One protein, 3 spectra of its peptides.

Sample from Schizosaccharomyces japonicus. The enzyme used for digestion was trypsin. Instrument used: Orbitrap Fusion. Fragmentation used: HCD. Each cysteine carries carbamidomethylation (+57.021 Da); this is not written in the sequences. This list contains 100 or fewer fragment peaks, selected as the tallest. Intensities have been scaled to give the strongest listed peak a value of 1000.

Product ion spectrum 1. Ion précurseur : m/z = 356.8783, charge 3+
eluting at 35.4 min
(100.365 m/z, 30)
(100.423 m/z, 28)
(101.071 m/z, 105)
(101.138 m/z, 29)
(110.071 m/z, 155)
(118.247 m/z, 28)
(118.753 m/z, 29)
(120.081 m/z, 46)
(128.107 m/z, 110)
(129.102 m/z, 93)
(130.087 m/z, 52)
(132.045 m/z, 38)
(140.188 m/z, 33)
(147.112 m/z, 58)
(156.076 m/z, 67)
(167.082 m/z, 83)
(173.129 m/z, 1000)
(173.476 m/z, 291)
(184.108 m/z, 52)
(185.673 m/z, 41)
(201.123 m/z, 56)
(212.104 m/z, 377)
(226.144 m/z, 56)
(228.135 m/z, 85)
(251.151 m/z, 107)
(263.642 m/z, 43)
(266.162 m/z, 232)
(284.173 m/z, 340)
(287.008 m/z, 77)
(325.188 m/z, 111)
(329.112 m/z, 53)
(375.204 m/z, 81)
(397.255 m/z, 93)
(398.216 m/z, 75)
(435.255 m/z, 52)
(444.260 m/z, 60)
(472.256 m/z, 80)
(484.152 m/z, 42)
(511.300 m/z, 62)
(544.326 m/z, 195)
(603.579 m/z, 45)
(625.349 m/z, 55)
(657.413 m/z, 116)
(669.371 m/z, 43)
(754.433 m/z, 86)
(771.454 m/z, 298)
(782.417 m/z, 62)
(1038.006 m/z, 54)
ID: TVPNIFIHK (prob. 99%)
Ion assignments: 147.112 y1, 284.173 y2, 397.255 y3, 544.326 y4, 657.413 y5, 771.454 y6, 201.123 b2, 129.102 y1-H2O, 130.087 y1-NH3, 266.162 y2-H2O, 754.433 y6-NH3, 173.129 a2, 184.108 int. PN-CO, 212.104 int. PN, 228.135 int. NI, 251.151 int. IH, 325.188 int. PNI, 375.204 int. NIF, 398.216 int. FIH, 472.256 int. PNIF, 110.071 immonium H, 120.081 immonium F

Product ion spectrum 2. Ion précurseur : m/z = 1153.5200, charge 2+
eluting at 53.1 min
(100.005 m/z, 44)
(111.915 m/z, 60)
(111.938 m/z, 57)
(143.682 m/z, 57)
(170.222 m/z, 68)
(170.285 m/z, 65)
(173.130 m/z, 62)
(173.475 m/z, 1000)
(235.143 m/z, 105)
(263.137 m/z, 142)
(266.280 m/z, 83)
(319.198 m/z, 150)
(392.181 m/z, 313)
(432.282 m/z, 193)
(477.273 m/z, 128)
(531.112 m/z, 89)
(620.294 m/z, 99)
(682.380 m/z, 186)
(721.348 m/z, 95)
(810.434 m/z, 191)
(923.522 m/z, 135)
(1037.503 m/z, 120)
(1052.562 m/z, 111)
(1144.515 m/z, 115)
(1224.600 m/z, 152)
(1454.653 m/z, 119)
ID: VYELDTMDDGDEIQSYLATK (prob. 99%)
Ion assignments: 319.198 y3, 432.282 y4, 682.380 y6, 810.434 y7, 923.522 y8, 1052.562 y9, 1224.600 y11, 1454.653 y13, 263.137 b2, 392.181 b3, 620.294 b5, 721.348 b6, 235.143 a2, 1144.515 prec-H2O 2+

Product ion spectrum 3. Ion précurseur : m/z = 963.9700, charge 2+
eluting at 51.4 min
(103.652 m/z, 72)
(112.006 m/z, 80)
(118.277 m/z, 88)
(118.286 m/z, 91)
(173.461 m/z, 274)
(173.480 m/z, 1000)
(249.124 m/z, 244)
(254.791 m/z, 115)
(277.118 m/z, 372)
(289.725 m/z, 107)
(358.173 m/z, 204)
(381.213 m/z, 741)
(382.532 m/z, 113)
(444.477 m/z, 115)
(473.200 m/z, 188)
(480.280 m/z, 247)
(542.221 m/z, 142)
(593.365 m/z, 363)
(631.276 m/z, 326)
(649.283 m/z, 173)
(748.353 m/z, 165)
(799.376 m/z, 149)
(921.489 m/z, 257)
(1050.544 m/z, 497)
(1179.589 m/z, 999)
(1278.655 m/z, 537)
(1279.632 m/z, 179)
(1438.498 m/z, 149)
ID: EFVDSAVEENDVLVFSK (prob. 99%)
Ion assignments: 381.213 y3, 480.280 y4, 593.365 y5, 1050.544 y9, 1179.589 y10, 1278.655 y11, 277.118 b2, 649.283 b6, 748.353 b7, 358.173 b3-H2O, 473.200 b4-H2O, 631.276 b6-H2O, 249.124 a2

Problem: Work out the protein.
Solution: Glutaredoxin Grx1 (grx1, B6K099).

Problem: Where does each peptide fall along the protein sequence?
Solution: EFVDSAVEENDVLVFSK (6-22), VYELDTMDDGDEIQSYLATK (44-63), TVPNIFIHK (68-76).

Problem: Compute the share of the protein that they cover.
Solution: Coverage = 46/99 residues = 46%.